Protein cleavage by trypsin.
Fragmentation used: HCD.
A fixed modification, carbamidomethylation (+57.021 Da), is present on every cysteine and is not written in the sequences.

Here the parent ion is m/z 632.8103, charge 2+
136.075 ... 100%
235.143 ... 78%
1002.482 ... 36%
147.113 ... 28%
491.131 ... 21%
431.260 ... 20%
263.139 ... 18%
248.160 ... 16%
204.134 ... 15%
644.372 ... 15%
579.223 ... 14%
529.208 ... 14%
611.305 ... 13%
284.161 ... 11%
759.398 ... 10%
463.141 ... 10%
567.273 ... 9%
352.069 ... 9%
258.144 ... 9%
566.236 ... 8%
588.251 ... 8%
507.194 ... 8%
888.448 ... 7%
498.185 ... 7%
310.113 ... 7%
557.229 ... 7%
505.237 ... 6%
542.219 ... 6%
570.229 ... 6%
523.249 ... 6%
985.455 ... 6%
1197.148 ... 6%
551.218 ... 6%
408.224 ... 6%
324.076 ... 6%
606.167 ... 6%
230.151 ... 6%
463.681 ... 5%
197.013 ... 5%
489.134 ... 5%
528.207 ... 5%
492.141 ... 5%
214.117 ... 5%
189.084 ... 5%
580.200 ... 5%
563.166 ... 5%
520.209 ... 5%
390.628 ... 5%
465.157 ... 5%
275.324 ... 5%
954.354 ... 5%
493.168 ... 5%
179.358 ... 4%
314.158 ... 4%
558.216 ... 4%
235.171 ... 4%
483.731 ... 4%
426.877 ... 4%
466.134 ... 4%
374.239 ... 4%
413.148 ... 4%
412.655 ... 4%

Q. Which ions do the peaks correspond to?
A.
147.113	y1+ +K
374.239	y3+ +NL
431.260	y4+ +G
644.372	y6+ +NV
759.398	y7+ +D
888.448	y8+ +E
1002.482	y9+ +N
263.139	b2+ +YV
985.455	y9-NH3+
235.143	a2+
214.117	int. VN
136.075	Y immonium

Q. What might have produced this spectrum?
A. {"YVNEDNVGNLK": 0.99}

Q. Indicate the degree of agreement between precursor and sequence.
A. The calculated m/z equals 632.8120; accordingly, the error equals -2.8 ppm.

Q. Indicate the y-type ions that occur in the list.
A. y1, y3, y4, y6, y7, y8 and y9.

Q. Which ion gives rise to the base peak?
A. Identity of m/z 136.075: Y immonium - the immonium ion of tyrosine.